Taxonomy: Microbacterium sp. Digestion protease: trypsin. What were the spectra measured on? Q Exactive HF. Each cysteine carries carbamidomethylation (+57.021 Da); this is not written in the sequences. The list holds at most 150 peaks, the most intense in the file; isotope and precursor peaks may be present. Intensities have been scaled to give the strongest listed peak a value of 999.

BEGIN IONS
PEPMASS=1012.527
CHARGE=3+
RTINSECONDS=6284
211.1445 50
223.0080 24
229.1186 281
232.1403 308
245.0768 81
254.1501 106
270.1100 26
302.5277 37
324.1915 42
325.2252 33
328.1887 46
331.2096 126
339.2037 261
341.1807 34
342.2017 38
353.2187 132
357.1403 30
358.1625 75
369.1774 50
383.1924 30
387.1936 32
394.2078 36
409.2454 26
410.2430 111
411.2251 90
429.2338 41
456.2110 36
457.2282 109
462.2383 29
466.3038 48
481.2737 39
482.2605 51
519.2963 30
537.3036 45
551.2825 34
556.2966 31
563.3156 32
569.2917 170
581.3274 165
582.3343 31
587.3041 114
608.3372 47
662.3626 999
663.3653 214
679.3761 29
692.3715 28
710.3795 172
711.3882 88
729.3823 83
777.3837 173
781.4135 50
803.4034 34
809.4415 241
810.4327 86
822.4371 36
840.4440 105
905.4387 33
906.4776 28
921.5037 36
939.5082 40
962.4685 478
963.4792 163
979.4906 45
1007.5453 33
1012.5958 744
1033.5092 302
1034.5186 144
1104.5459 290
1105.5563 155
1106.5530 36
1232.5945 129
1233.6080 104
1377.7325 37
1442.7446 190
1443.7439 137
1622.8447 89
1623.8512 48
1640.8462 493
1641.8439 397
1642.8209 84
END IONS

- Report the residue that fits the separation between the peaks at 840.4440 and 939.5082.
  The peaks are 99.0642 apart, matching valine (V) with residue mass 99.0684.

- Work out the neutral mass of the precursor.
  The neutral mass is 3034.559 Da, from (m/z − 1.00728) × 3.

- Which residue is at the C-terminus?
  Arginine [R].

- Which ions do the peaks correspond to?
  232.1403: y2
331.2096: y3
662.3626: y6
777.3837: y7
905.4387: y8
962.4685: y9
1033.5092: y10
1104.5459: y11
1232.5945: y12
1442.7446: y14
1640.8462: y16
229.1186: b2
342.2017: b3
429.2338: b4
587.3041: b6
840.4440: b9
939.5082: b10
1622.8447: y16-H2O
324.1915: b3-H2O
411.2251: b4-H2O
569.2917: b6-H2O
822.4371: b9-H2O
921.5037: b10-H2O
1377.7325: b14-H2O
211.1445: internal-PL
245.0768: internal-DE
254.1501: internal-PGV
328.1887: internal-VLD
339.2037: internal-PLQ
353.2187: internal-PGVV
358.1625: internal-LDE
409.2454: internal-PTPL
410.2430: internal-PLQA
457.2282: internal-VLDE
466.3038: internal-PGVVL
481.2737: internal-PLQAA
537.3036: internal-PTPLQ
581.3274: internal-PGVVLD
608.3372: internal-PTPLQA
582.3343: internal-PGVVLD 13C
663.3653: y6 13C
963.4792: y9 13C
1034.5186: y10 13C
1105.5563: y11 13C
1106.5530: y11 13C2
1233.6080: y12 13C
1443.7439: y14 13C
1623.8512: y16-H2O 13C
1641.8439: y16 13C

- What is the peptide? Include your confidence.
  EVLSSAPGVVLDEVPTPLQAAGQDPSFVGR [98%]

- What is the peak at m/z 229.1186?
  The ion at m/z 229.1186 is b2, corresponding to the first 2 residues (EV), charge 1+.

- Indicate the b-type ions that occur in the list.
  b2, b3, b4, b6, b9 and b10.

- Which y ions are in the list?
  y2, y3, y6, y7, y8, y9, y10, y11, y12, y14 and y16.

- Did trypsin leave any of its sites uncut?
  No.